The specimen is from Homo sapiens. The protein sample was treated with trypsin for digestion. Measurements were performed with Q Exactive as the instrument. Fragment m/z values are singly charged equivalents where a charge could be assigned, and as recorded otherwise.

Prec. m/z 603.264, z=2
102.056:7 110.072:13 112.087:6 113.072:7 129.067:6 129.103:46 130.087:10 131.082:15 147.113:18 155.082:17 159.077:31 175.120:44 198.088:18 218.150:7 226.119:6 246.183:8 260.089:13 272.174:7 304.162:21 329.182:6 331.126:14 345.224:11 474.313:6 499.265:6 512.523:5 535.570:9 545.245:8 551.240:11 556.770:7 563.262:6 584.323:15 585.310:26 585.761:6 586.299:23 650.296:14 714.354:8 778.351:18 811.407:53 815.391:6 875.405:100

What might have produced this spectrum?
ASGDPGASGM[Oxidation]SPR (confident, 99%)

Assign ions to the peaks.
y9+	875.405
y9-CH4SO+	811.407
y1+	175.120
b2+	159.077
y6-CH4SO+	586.299
y8+	778.351
b3-H2O+	198.088
internal PG	155.082
a2+	131.082
y6+	650.296
b4+	331.126
internal SGD	260.089
y8-CH4SO+	714.354
y2+	272.174
imm. R-NH3	112.087
internal GA	129.067
internal PGA	226.119
y5+	563.262
y5-CH4SO+	499.265

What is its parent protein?
Putative RNA-binding protein 15B (RBM15B, Q8NDT2), residues 99 to 111.